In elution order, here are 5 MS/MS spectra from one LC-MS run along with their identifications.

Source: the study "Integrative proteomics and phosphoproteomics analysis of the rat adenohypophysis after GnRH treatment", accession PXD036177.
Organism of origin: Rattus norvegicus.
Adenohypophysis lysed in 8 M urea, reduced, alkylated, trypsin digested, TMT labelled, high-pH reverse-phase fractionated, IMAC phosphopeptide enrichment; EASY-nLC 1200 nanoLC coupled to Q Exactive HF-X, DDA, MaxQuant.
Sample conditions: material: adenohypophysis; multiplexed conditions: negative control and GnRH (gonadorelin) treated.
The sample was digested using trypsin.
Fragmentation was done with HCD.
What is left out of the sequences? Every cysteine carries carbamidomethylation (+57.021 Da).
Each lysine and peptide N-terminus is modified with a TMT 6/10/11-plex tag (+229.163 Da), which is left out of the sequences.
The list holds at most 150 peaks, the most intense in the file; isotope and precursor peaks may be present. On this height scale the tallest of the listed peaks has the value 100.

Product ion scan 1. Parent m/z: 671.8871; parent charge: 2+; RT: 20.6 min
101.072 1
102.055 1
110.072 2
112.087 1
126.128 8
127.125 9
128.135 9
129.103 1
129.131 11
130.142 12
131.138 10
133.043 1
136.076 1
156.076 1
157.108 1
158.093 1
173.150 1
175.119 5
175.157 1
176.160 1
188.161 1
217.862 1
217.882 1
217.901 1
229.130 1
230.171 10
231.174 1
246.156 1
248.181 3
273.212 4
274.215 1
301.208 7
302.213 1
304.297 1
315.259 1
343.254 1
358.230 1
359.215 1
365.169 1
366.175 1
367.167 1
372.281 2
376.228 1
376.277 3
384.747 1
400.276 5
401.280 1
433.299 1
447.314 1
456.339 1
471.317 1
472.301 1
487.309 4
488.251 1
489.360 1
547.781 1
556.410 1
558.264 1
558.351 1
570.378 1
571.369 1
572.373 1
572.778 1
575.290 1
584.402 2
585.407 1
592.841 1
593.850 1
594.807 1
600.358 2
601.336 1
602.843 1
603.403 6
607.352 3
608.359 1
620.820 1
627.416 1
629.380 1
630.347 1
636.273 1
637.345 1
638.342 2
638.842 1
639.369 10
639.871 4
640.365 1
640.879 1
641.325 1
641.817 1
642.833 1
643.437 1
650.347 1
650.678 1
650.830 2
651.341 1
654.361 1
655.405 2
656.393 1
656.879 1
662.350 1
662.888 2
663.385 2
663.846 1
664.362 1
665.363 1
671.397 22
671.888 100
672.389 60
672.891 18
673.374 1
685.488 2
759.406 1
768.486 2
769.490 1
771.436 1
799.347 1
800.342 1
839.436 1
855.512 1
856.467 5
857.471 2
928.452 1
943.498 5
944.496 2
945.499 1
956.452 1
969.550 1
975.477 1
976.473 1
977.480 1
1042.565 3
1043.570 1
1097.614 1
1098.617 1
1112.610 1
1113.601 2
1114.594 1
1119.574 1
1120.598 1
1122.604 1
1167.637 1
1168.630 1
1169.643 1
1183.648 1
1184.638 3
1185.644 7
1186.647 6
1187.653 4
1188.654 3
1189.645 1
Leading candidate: AVSPALSGGQAR
Estimated probability: 99%
Peptide ends: one end was not made by the enzyme; Residues whose order the peaks leave open: none
Identified fragments: 175.119 -> y1; 246.156 -> y2; 488.251 -> y5; 575.290 -> y6; 759.406 -> y8; 856.467 -> y9; 943.498 -> y10; 1042.565 -> y11; 301.208 -> b1; 400.276 -> b2; 487.309 -> b3; 655.405 -> b5; 768.486 -> b6; 855.512 -> b7; 969.550 -> b9; 1097.614 -> b10; 157.108 -> y1-H2O; 158.093 -> y1-NH3; 229.130 -> y2-NH3; 558.264 -> y6-NH3; 839.436 -> y9-NH3; 273.212 -> a1; 372.281 -> a2; 662.888 -> precursor-H2O 2+; 671.888 -> precursor 2+; 101.072 -> imm. Q; 112.087 -> imm. R-NH3; 230.171 -> cleaved tag; 126.128 -> tag reporter; 127.125 -> tag reporter; 128.135 -> tag reporter; 129.131 -> tag reporter; 130.142 -> tag reporter; 131.138 -> tag reporter; 231.174 -> cleaved tag 13C; 274.215 -> a1 13C; 302.213 -> b1 13C; 401.280 -> b2 13C; 663.385 -> precursor-H2O 2+ 13C; 672.389 -> precursor 2+ 13C; 672.891 -> precursor 2+ 13C2; 769.490 -> b6 13C; 857.471 -> y9 13C; 944.496 -> y10 13C; 945.499 -> y10 13C2; 1043.570 -> y11 13C; 1098.617 -> b10 13C

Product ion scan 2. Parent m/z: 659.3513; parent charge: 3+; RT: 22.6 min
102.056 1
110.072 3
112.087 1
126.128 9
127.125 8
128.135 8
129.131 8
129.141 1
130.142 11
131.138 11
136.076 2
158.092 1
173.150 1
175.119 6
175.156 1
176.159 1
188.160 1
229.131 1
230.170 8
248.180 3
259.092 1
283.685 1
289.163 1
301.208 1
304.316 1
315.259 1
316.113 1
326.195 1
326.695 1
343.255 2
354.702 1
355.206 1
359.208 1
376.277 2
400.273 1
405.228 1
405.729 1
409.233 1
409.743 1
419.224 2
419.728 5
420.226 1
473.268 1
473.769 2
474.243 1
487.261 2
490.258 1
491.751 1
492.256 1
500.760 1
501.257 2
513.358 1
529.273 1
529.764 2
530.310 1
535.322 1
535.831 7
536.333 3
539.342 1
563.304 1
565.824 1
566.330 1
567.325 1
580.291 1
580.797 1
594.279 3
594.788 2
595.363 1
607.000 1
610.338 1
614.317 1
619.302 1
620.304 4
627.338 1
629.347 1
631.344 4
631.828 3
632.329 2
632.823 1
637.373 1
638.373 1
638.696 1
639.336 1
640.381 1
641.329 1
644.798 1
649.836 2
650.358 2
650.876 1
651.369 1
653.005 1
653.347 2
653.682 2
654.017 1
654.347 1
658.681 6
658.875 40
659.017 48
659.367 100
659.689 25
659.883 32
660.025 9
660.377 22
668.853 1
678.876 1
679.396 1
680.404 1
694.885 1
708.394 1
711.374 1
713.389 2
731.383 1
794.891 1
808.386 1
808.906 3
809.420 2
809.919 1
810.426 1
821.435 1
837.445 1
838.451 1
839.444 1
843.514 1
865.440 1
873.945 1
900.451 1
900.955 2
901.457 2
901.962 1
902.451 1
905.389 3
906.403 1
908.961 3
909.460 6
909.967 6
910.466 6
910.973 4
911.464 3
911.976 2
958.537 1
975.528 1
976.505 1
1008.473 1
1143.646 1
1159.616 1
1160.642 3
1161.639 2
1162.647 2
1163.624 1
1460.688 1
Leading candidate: EMEGNDKPQELAR via the M+1 peak
Estimated probability: 99%
Residues whose order the peaks leave open: N5-D6, P8-E10
Identified fragments: 175.119 -> y1; 713.389 -> y6; 535.831 -> y7 2+; 650.358 -> y9 2+; 678.876 -> y10 2+; 359.208 -> b1; 490.258 -> b2; 619.302 -> b3; 905.389 -> b6; 631.828 -> b7 2+; 808.906 -> b10 2+; 865.440 -> b11 2+; 900.955 -> b12 2+; 158.092 -> y1-NH3; 229.131 -> y2-NH3; 653.005 -> precursor-H2O 3+; 653.347 -> precursor-NH3 3+; 659.017 -> precursor 3+; 102.056 -> imm. E; 112.087 -> imm. R-NH3; 230.170 -> cleaved tag; 126.128 -> tag reporter; 127.125 -> tag reporter; 128.135 -> tag reporter; 129.131 -> tag reporter; 129.141 -> tag reporter; 130.142 -> tag reporter; 131.138 -> tag reporter; 536.333 -> y7 2+ 13C; 620.304 -> b3 13C; 632.329 -> b7 2+ 13C; 653.682 -> precursor-NH3 3+ 13C; 654.017 -> precursor-NH3 3+ 13C2; 654.347 -> precursor-NH3 3+ 13C3; 901.457 -> b12 2+ 13C; 901.962 -> b12 2+ 13C2

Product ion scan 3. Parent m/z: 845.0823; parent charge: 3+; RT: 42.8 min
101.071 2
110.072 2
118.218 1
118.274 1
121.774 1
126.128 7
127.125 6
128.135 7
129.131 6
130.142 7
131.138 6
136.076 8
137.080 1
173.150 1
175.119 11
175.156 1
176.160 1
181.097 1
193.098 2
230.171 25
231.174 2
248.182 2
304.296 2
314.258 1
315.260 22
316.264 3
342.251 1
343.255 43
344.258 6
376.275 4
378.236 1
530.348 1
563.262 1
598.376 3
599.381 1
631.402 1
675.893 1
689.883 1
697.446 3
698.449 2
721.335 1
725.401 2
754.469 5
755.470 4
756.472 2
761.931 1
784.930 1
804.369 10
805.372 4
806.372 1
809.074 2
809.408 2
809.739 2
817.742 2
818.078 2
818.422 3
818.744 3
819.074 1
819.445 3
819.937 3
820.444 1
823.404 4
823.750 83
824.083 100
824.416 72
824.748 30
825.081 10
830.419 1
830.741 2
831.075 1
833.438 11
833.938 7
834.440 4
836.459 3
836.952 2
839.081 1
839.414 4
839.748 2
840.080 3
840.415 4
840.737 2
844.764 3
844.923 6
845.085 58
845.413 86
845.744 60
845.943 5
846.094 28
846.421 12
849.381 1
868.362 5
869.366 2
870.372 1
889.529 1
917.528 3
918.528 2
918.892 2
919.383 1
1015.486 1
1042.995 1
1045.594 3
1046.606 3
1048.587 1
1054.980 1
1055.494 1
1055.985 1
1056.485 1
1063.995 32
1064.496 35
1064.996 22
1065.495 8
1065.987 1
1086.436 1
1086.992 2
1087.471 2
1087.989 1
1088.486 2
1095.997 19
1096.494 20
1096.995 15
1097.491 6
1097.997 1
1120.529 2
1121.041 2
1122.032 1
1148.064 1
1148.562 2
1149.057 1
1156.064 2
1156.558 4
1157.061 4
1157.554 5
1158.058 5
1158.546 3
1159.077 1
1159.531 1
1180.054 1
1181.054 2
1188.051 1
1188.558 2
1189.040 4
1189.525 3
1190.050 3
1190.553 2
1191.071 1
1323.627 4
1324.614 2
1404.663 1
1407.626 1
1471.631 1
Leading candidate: IPSAVGYQPTLATDM(ox)GTMQER and a sodium ion in place of a proton (+21.982 Da), position not fixed by the fragments
Estimated probability: 90%
Identified fragments: 175.119 -> y1; 563.262 -> y4; 721.335 -> y6; 868.362 -> y7; 918.892 -> y16 2+; 1095.997 -> y20 2+; 343.255 -> b1; 598.376 -> b4; 697.446 -> b5; 754.469 -> b6; 917.528 -> b7; 1045.594 -> b8; 804.369 -> y7-CH4SO; 1471.631 -> y13-NH3; 1063.995 -> y20-CH4SO 2+; 1086.992 -> y20-H2O 2+; 1087.471 -> y20-NH3 2+; 315.260 -> a1; 823.750 -> precursor-CH4SO 3+; 839.081 -> precursor-H2O 3+; 839.414 -> precursor-NH3 3+; 845.085 -> precursor 3+; 101.071 -> imm. Q; 136.076 -> imm. Y; 230.171 -> cleaved tag; 126.128 -> tag reporter; 127.125 -> tag reporter; 128.135 -> tag reporter; 129.131 -> tag reporter; 130.142 -> tag reporter; 131.138 -> tag reporter; 137.080 -> imm. Y 13C; 231.174 -> cleaved tag 13C; 316.264 -> a1 13C; 344.258 -> b1 13C; 599.381 -> b4 13C; 698.449 -> b5 13C; 755.470 -> b6 13C; 756.472 -> b6 13C2; 805.372 -> y7-CH4SO 13C; 806.372 -> y7-CH4SO 13C2; 824.083 -> precursor-CH4SO 3+ 13C; 824.416 -> precursor-CH4SO 3+ 13C2; 824.748 -> precursor-CH4SO 3+ 13C3; 839.748 -> precursor-NH3 3+ 13C; 840.080 -> precursor-NH3 3+ 13C2; 840.415 -> precursor-NH3 3+ 13C3; 845.413 -> precursor 3+ 13C; 845.744 -> precursor 3+ 13C2; 869.366 -> y7 13C; 870.372 -> y7 13C2; 918.528 -> b7 13C; 1046.606 -> b8 13C; 1064.496 -> y20-CH4SO 2+ 13C; 1064.996 -> y20-CH4SO 2+ 13C2; 1065.495 -> y20-CH4SO 2+ 13C3; 1096.494 -> y20 2+ 13C; 1096.995 -> y20 2+ 13C2; 1097.491 -> y20 2+ 13C3

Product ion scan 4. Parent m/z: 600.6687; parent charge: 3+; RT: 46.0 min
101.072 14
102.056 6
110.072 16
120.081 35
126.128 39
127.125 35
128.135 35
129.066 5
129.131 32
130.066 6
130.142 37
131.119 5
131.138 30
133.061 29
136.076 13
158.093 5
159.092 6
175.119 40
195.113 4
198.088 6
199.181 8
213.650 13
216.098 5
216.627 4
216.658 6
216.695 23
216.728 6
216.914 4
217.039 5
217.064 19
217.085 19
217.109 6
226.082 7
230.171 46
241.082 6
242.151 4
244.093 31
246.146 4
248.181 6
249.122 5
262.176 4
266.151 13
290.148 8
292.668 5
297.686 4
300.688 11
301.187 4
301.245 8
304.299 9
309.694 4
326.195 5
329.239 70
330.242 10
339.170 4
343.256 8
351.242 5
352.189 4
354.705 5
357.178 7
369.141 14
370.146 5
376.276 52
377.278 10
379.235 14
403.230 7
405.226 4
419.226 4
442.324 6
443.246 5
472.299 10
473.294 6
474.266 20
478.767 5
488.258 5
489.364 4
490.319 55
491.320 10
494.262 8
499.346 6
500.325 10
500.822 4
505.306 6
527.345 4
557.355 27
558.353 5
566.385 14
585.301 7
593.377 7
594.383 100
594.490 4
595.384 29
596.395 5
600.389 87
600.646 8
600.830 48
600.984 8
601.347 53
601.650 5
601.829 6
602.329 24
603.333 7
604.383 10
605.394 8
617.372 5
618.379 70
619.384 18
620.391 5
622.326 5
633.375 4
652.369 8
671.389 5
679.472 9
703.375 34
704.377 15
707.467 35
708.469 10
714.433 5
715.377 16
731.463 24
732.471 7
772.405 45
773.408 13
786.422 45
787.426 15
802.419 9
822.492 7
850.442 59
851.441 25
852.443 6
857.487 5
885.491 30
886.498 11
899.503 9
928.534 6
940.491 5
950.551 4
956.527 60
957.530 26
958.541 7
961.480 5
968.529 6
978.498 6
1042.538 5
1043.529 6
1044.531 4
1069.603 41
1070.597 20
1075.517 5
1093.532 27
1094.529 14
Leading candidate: VPPAIN(deam)QFTQALDR
Estimated probability: 99%
Residues whose order the peaks leave open: P2-A4
Identified fragments: 175.119 -> y1; 290.148 -> y2; 403.230 -> y3; 474.266 -> y4; 602.329 -> y5; 703.375 -> y6; 352.189 -> y6 2+; 850.442 -> y7; 978.498 -> y8; 1093.532 -> y9; 329.239 -> b1; 594.383 -> b4; 707.467 -> b5; 822.492 -> b6; 950.551 -> b7; 158.093 -> y1-NH3; 585.301 -> y5-NH3; 961.480 -> y8-NH3; 1075.517 -> y9-H2O; 301.245 -> a1; 566.385 -> a4; 679.472 -> a5; 266.151 -> internal PPA; 357.178 -> internal IN(deam)Q; 379.235 -> internal PPAI; 494.262 -> internal PPAIN(deam); 101.072 -> imm. Q; 120.081 -> imm. F; 230.171 -> cleaved tag; 126.128 -> tag reporter; 127.125 -> tag reporter; 128.135 -> tag reporter; 129.131 -> tag reporter; 130.142 -> tag reporter; 131.138 -> tag reporter; 330.242 -> b1 13C; 595.384 -> b4 13C; 603.333 -> y5 13C; 704.377 -> y6 13C; 708.469 -> b5 13C; 851.441 -> y7 13C; 852.443 -> y7 13C2; 1094.529 -> y9 13C

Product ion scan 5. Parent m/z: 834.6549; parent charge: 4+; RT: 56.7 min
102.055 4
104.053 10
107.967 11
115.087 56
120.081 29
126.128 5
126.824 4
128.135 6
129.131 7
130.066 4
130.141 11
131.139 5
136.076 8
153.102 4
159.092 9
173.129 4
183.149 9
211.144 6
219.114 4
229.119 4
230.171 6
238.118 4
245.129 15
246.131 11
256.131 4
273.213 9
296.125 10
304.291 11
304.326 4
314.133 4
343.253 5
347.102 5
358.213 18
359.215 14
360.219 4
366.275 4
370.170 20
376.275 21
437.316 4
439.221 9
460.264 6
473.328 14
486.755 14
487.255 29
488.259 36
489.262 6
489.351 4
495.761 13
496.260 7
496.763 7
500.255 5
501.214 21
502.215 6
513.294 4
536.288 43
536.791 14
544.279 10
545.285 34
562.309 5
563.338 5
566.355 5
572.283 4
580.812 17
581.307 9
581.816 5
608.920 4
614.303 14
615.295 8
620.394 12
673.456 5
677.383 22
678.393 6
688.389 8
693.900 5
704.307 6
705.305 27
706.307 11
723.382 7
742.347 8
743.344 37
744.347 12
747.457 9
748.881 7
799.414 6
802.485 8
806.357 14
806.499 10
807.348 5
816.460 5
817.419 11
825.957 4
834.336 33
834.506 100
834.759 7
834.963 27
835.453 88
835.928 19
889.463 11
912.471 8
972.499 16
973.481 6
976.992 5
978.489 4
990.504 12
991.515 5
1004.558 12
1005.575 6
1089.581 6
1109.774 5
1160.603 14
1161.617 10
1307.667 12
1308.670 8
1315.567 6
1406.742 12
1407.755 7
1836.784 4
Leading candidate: IGYNPDTVAFVPISGWNGDNMLEPSANMP
Estimated probability: 90%
Peptide ends: one end was not made by the enzyme; Residues whose order the peaks leave open: G2-Y3, P5-D6, P12-P29
Identified fragments: 343.253 -> b1; 563.338 -> b3; 677.383 -> b4; 889.463 -> b6; 990.504 -> b7; 1089.581 -> b8; 1160.603 -> b9; 1307.667 -> b10; 1406.742 -> b11; 501.214 -> y5-H2O; 972.499 -> b7-H2O; 973.481 -> b7-NH3; 238.118 -> internal PSA-H2O; 256.131 -> internal PSA; 296.125 -> internal PDT-H2O; 314.133 -> internal PDT; 370.170 -> internal PSAN; 102.055 -> imm. E; 104.053 -> imm. M; 120.081 -> imm. F; 136.076 -> imm. Y; 159.092 -> imm. W; 230.171 -> cleaved tag; 126.128 -> tag reporter; 128.135 -> tag reporter; 129.131 -> tag reporter; 130.141 -> tag reporter; 131.139 -> tag reporter; 502.215 -> y5-H2O 13C; 991.515 -> b7 13C; 1161.617 -> b9 13C; 1308.670 -> b10 13C; 1407.755 -> b11 13C